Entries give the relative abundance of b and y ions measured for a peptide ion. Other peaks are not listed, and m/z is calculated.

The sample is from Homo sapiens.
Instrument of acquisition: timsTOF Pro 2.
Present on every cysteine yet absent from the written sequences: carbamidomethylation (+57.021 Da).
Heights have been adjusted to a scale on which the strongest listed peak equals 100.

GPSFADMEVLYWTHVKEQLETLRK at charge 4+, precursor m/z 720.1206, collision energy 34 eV
389.182 87 "b4+"
622.372 79 "y10++"
646.388 42 "y5+"
741.425 53 "y12++"
834.465 100 "y13++"
835.329 45 "b8+"
915.997 90 "y14++"
934.398 50 "b9+"
972.539 77 "y15++"
1022.073 86 "y16++"
1060.001 25 "b18++"

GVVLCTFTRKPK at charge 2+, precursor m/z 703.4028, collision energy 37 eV
244.166 51 "y2+"
256.166 100 "b3+"
369.250 37 "b4+"
528.362 28 "y4+"
529.280 49 "b5+"
629.409 62 "y5+"
630.328 20 "b6+"
776.478 39 "y6+"
777.396 46 "b7+"
877.525 95 "y7+"
878.444 36 "b8+"
1037.556 51 "y8+"
1150.640 51 "y9+"
1162.640 74 "b10+"
1249.708 59 "y10+"

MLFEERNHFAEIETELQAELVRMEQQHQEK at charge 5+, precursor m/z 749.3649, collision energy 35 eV
399.199 36 "y6++"
529.248 47 "b8++"
541.273 35 "y4+"
602.782 43 "b9++"
607.291 20 "y9++"
638.301 46 "b10++"
656.825 85 "y10++"
669.331 31 "y5+"
702.822 21 "b11++"
713.367 30 "y11++"
759.364 36 "b12++"
777.888 36 "y12++"
797.390 20 "y6+"
813.407 100 "y13++"
823.885 7 "b13++"
874.409 59 "b14++"
877.436 53 "y14++"
920.429 13 "b7+"
926.433 26 "y7+"
933.978 29 "y15++"
938.930 35 "b15++"
995.472 32 "b16++"
998.499 26 "y16++"
1049.023 18 "y17++"
1057.473 20 "y8+"
1057.488 14 "b8+"
1059.502 10 "b17++"
1204.557 12 "b9+"
1517.721 12 "b12+"

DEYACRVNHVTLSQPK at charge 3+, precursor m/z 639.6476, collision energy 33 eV
244.166 31 "y2+"
245.077 22 "b2+"
372.224 26 "y3+"
455.261 32 "y8++"
459.256 22 "y4+"
479.177 49 "b4+"
512.283 28 "y9++"
572.340 27 "y5+"
573.243 44 "b9++"
622.777 39 "b10++"
639.867 3 "y11++"
673.301 71 "b11++"
673.388 100 "y6+"
719.883 22 "y12++"
755.401 37 "y13++"
772.456 40 "y7+"
773.359 11 "b13++"
795.309 40 "b6+"
836.933 81 "y14++"
837.389 47 "b14++"
894.377 25 "b7+"
909.515 15 "y8+"
1008.420 22 "b8+"
1023.558 12 "y9+"
1145.479 23 "b9+"

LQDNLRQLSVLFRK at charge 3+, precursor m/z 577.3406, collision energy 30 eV
242.150 16 "b2+"
331.721 15 "y5++"
357.177 15 "b3+"
434.735 33 "b7++"
450.282 41 "y3+"
491.277 24 "b8++"
563.366 17 "y4+"
573.859 11 "y9++"
584.304 17 "b5+"
630.401 23 "y10++"
662.435 23 "y5+"
687.422 29 "y11++"
744.936 100 "y12++"
749.467 31 "y6+"
792.454 4 "b13++"
808.965 47 "y13++"
862.551 13 "y7+"
868.464 14 "b7+"
981.548 13 "b8+"
1068.580 12 "b9+"
1167.648 2 "b10+"

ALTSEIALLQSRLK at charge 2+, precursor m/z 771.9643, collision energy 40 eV
260.197 5 "y2+"
286.176 15 "b3+"
373.208 9 "b4+"
416.298 21 "y3+"
502.251 62 "b5+"
503.330 34 "y4+"
615.335 43 "b6+"
631.389 60 "y5+"
686.372 35 "b7+"
744.473 45 "y6+"
799.456 23 "b8+"
857.557 93 "y7+"
912.540 9 "b9+"
928.594 100 "y8+"
1040.599 6 "b10+"
1041.678 58 "y9+"
1127.631 1 "b11+"
1170.720 14 "y10+"
1257.753 24 "y11+"
1283.732 11 "b12+"
1358.800 7 "y12+"
1396.816 8 "b13+"
1471.884 5 "y13+"

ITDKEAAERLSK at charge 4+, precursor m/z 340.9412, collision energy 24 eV
352.208 60 "y6++"
365.193 46 "b7++"
452.248 92 "y8++"
632.373 40 "y5+"
703.410 100 "y6+"
774.447 71 "y7+"
903.489 66 "y8+"

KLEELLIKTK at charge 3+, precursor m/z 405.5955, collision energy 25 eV
242.186 79 "b2+"
248.160 44 "y2+"
371.229 59 "b3+"
376.255 51 "y3+"
484.313 41 "b8++"
489.340 100 "y4+"
500.271 38 "b4+"
534.837 55 "b9++"
543.842 44 "y9++"
602.424 55 "y5+"
613.356 88 "b5+"
715.508 48 "y6+"
726.440 25 "b6+"
839.524 40 "b7+"
844.550 54 "y7+"
973.593 37 "y8+"

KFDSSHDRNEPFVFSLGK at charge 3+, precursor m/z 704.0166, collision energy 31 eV
325.697 50 "y6++"
391.198 46 "b3+"
404.250 33 "y4+"
487.228 57 "b8++"
551.319 35 "y5+"
608.771 46 "b10++"
702.321 25 "b6+"
704.865 32 "y12++"
730.831 47 "b12++"
773.394 39 "y13++"
817.348 23 "b7+"
853.900 50 "b14++"
860.426 60 "y15++"
894.508 56 "y8+"
897.416 48 "b15++"
917.940 20 "y16++"
982.469 35 "b17++"
991.474 100 "y17++"

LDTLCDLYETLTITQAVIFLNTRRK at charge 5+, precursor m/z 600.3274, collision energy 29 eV
524.325 100 "y8++"
573.859 52 "y9++"
603.281 39 "b5+"
609.378 66 "y10++"
673.407 58 "y11++"
718.308 77 "b6+"
830.996 77 "y14++"

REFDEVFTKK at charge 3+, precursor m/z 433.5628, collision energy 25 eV
143.579 4 "b2++"
286.151 60 "b2+"
376.255 31 "y3+"
433.219 50 "b3+"
523.324 48 "y4+"
548.246 100 "b4+"
576.788 46 "b9++"
622.392 56 "y5+"
677.289 76 "b5+"
776.357 30 "b6+"

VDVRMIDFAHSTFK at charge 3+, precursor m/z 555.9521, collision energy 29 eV
294.181 83 "y2+"
482.261 20 "y4+"
619.320 60 "y5+"
726.377 71 "y12++"
783.890 100 "y13++"
829.424 65 "b7+"
952.452 54 "y8+"
1047.529 30 "b9+"

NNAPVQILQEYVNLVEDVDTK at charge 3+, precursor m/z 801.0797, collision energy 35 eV
248.160 71 "y2+"
462.256 86 "y4+"
496.251 64 "b5+"
577.283 60 "y5+"
624.310 32 "b6+"
706.325 65 "y6+"
737.394 100 "b7+"
805.394 77 "y7+"
832.923 59 "y14++"
850.478 45 "b8+"
918.478 7 "y8+"
953.494 75 "y16++"
978.537 31 "b9+"
1032.521 46 "y9+"
1051.554 60 "y18++"
1087.073 85 "y19++"
1107.579 97 "b10+"
1131.589 17 "y10+"
1270.643 36 "b11+"
1294.652 33 "y11+"
1423.695 41 "y12+"
1483.754 55 "b13+"
1551.754 38 "y13+"